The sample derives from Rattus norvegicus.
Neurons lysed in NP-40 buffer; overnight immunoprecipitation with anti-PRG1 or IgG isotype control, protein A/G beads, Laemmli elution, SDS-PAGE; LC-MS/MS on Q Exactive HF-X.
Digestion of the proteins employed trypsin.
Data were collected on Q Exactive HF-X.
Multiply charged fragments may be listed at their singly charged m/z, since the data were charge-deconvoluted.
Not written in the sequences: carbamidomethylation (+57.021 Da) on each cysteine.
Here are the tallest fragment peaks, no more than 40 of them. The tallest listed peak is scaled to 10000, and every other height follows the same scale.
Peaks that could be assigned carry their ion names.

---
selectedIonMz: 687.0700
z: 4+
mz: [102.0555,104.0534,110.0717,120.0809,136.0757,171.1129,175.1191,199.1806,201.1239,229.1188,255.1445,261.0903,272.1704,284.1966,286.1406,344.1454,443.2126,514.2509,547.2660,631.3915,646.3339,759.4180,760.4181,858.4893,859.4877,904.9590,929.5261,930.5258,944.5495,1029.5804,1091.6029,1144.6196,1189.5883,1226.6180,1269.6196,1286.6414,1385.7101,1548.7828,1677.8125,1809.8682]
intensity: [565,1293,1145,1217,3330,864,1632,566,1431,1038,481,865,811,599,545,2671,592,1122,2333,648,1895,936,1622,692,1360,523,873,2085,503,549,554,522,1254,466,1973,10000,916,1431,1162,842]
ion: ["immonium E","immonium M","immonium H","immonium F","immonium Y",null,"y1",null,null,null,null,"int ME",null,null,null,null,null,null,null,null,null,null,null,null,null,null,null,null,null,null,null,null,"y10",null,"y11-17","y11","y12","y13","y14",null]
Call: DNSNLYMVMEYVPGGEMFSHLRR [highly likely, 90%]
Mods: none | Elemental formula: C119H181N33O36S3 | Explained intensity: 50% | Backbone bonds with an ion: 6 of 22